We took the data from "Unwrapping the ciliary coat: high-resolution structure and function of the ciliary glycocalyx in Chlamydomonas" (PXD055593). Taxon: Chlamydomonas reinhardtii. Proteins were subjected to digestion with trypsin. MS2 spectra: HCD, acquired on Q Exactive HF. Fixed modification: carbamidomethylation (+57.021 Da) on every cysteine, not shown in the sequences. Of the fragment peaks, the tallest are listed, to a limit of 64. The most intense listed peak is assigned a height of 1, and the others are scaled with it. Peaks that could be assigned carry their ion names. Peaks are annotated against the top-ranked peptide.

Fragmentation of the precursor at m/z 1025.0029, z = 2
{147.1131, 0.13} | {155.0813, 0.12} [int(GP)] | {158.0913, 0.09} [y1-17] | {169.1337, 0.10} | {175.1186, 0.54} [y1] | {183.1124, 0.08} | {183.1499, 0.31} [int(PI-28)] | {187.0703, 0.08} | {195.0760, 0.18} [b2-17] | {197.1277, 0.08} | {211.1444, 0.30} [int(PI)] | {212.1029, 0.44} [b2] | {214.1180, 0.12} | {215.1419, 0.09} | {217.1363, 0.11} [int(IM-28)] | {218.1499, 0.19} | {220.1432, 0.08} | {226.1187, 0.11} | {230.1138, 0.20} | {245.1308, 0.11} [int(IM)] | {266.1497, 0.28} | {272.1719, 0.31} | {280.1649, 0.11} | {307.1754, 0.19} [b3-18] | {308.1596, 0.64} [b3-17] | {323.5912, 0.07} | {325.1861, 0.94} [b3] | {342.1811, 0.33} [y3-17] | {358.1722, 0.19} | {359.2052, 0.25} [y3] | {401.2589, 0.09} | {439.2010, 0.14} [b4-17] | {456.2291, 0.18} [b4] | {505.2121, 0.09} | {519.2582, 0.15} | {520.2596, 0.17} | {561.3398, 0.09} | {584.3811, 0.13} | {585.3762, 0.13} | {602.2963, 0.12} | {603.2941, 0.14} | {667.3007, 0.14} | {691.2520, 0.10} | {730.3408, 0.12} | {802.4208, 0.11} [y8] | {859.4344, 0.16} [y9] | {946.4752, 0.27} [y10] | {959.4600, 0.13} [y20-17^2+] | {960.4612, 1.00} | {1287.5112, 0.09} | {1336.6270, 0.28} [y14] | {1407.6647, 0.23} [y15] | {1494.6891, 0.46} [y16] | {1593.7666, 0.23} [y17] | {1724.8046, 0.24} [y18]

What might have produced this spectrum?
NPIMVSAGGFESGPGFAAPSR (prob. 0.99)

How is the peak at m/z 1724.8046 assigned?
The peak at m/z 1724.8046 comes from y18, that is, the last 18 residues (MVSAGGFESGPGFAAPSR), charge 1+.

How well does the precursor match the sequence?
The theoretical value, m/z 1024.9966, yields a relative error of +6.2 ppm.